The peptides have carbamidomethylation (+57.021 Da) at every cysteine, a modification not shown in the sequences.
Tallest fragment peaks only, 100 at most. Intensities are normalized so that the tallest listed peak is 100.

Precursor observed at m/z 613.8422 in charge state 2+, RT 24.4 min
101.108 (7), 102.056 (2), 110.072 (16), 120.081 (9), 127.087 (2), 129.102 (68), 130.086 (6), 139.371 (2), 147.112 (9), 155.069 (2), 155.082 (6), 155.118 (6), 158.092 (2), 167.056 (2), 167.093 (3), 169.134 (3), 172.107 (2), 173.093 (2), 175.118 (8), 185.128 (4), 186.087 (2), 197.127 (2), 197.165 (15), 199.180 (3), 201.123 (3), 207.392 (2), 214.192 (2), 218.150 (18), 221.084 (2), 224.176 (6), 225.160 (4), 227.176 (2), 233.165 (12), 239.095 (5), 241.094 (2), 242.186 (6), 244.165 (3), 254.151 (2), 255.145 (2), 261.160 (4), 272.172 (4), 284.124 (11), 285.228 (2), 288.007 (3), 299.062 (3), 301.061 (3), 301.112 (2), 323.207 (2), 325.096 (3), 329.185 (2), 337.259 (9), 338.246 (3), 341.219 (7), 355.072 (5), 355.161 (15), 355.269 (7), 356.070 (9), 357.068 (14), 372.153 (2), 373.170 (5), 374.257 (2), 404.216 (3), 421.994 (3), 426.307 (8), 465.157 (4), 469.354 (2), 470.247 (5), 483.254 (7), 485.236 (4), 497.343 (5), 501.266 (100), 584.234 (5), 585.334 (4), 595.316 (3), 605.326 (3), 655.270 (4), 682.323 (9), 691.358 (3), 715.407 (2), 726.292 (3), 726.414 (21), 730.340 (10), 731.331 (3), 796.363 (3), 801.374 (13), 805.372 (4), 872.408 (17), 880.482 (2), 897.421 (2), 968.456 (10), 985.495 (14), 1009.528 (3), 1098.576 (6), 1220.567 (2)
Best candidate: KILAAGGDPGEAK
Confidence: 0.99
Molecular formula: C53H91N15O18; Theoretical neutral mass: 1225.6667 Da; Matched intensity: 64%
Fragment ions:
101.108 a1
102.056 Imm-E
127.087 int(PG-CO)
129.102 y1-H2O
130.086 y1-NH3
147.112 y1
155.082 int(PG)
185.128 int(LA)
186.087 int(AGG)
199.180 int(IL-CO)
201.123 y2-NH3
214.192 a2
218.150 y2
224.176 b2-H2O
225.160 b2-NH3
227.176 int(IL)
242.186 b2
284.124 int(PGE)
301.112 int(AGGD)
329.185 y3-H2O
337.259 b3-H2O
338.246 b3-NH3
355.161 int(PGEA)
355.269 b3
404.216 y4
426.307 b4
483.254 y5-H2O
497.343 b5
501.266 y5
605.326 precursor-NH3²⁺
726.414 b8
730.340 y8
801.374 y9
872.408 y10
880.482 b10
968.456 y11-NH3
985.495 y11
1009.528 b11
1098.576 y12

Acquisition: Peptides were generated by digestion with trypsin. Instrument: Q Exactive HF (fragmentation by HCD).